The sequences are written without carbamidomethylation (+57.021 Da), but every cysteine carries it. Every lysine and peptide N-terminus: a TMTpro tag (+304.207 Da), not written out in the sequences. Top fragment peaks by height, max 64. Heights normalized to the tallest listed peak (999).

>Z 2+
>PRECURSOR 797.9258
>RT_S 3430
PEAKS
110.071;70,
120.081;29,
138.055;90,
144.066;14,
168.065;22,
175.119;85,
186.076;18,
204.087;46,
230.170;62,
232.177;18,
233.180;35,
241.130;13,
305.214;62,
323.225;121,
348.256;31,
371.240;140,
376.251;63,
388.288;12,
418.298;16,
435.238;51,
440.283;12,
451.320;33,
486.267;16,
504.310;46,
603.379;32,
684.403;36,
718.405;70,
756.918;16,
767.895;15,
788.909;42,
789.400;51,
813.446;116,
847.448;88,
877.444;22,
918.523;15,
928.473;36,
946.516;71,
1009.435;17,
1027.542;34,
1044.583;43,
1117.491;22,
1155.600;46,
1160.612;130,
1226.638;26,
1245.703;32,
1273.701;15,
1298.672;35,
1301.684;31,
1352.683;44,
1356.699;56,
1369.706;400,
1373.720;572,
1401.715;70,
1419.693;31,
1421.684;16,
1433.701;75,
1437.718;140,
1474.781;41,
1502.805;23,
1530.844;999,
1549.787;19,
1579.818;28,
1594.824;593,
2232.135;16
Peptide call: AQVDEVVDIM[Oxidation]R [very high, 99%]
Modifications: oxidation on M10
Formula: C61[13C]7H116N16[15N]2O23S
Error: +0.8 ppm
Backbone bonds with an ion: 9 of 10
Precursor neutral mass: 1593.837 Da
Cleavage: one end was not made by the enzyme
Ion assignments: y1 (175.119) | y3 (435.238) | y7 (877.444) | b1 (376.251) | b2 (504.310) | b3 (603.379) | b4 (718.405) | b5 (847.448) | b6 (946.516) | b8 (1160.612) | b9 (1273.701) | y3-CH4SO (371.240) | y4-CH4SO (486.267) | y6-CH4SO (684.403) | y7-CH4SO (813.446) | y8-CH4SO (928.473) | y9-CH4SO (1027.542) | y10-CH4SO (1155.600) | a1 (348.256) | a6 (918.523) | a9 (1245.703) | whole tag (305.214)

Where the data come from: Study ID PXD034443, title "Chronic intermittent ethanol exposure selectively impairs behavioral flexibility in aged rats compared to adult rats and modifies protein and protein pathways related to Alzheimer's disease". Sample from Rattus norvegicus. The sample: material: hippocampus; time: aged (70 weeks old at start); tmt mix: ethanol gavage and water gavage rats; fraction: 11. The proteins were cleaved with trypsin. The mass spectrometer used for acquisition was Q Exactive HF.